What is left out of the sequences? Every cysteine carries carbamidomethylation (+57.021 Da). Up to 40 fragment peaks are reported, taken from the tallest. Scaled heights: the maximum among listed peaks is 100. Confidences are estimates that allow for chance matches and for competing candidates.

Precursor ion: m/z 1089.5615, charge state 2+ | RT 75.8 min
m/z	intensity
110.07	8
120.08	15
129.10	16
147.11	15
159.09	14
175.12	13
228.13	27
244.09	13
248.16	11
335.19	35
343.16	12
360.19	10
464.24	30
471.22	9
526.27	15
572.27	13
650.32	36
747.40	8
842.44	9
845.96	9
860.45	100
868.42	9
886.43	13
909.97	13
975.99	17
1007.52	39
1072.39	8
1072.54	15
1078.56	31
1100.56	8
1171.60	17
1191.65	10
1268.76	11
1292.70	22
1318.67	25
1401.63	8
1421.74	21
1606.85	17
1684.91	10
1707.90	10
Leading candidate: VQDQTGKETLAFPLWESTK
How sure: confident
Modifications: none
Theoretical neutral mass: 2177.1004 Da
Cleavages seen: 15 of 18
Neutral mass: 2177.108 Da
Order not shown by the fragments: V1-Q2, G6-K7, P13-L14
Fragment annotation: 147.11 [y1+]; 248.16 [y2+]; 335.19 [y3+]; 464.24 [y4+]; 650.32 [y5+]; 860.45 [y7+]; 1007.52 [y8+]; 1078.56 [y9+]; 1191.65 [y10+]; 1292.70 [y11+]; 1421.74 [y12+]; 1606.85 [y14+]; 1707.90 [y15+]; 975.99 [y17++]; 228.13 [b2+]; 343.16 [b3+]; 471.22 [b4+]; 572.27 [b5+]; 886.43 [b8+]; 1100.56 [b10+]; 1171.60 [b11+]; 1318.67 [b12+]; 129.10 [y1-H2O+]; 842.44 [y7-H2O+]; 909.97 [y16-NH3++]; 868.42 [b8-H2O+]; 244.09 [internal QD]; 526.27 [internal PLWE]; 120.08 [immonium F]; 159.09 [immonium W]

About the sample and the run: The origin of the sample is Homo sapiens. Sample conditions: material: bladder tissue; method: LC-MS/MS, Q Exactive HF. The digest was prepared with trypsin. MS2 fragmentation method: HCD.